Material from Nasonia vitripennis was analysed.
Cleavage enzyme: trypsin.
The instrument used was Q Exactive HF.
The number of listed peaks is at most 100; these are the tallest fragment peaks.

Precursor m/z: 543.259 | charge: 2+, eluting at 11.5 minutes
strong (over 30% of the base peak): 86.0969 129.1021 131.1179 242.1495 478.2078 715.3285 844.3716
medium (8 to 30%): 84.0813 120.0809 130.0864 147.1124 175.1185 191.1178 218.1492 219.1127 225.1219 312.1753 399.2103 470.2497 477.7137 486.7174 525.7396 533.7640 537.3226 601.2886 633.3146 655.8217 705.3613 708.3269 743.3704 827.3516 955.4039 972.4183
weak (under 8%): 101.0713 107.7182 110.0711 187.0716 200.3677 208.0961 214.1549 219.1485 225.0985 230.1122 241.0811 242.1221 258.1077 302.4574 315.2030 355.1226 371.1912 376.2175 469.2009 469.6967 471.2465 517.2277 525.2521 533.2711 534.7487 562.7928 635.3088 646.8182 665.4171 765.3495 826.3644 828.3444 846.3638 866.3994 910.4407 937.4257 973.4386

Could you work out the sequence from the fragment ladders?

From precursor m/z 543.259 and charge 2+, the neutral mass comes to 1084.503 Da.

y series, read from the C-terminus, starting from water plus a proton (19.018):
y1 175.1185: +156.1007 = R
y2 312.1753: +137.0568 = H
y3 399.2103: +87.0350 = S
y4 470.2497: +71.0394 = A
y5 601.2886: +131.0389 = M
y6 715.3285: +114.0399 = N
y7 844.3716: +129.0431 = E
y8 972.4183: +128.0467 = Q
Delta (MH+ - last y): 113.09 = L/I

b series (read from the N-terminus; start 1.007, a proton):
b2 242.1495: +241.1422 = a mass that would fit L/I + Q
b3 371.1912: +129.0417 = E

The matched peptide is IQENMASHR, calculated mass 1084.508 Da. The masses do not tell L from I, so that choice is not read from the ladders.

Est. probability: 99%
Ions assigned: 86.10 imm L/I; 844.37 y7; 242.15 b2; 478.21 y8-NH3++; 715.33 y6; 477.71 y8-H2O++; 470.25 y4; 175.12 y1; 225.12 b2-NH3; 601.29 y5; 399.21 y3; 486.72 y8++; 955.40 y8-NH3; 972.42 y8; 312.18 y2; 827.35 y7-NH3; 371.19 b3; 534.75 precursor-NH3++; 110.07 imm H; 826.36 y7-H2O; 101.07 imm Q; 214.15 a2; 225.10 int. SH; 230.11 int. QE-CO; 258.11 int. QE
Likely interfering peptide: RTFSTDGTAK, 2+, precursor 542.28. Ions: 147.11 y1; 218.15 y2; 376.22 y4; 708.33 b6; 765.35 b7; 866.40 b8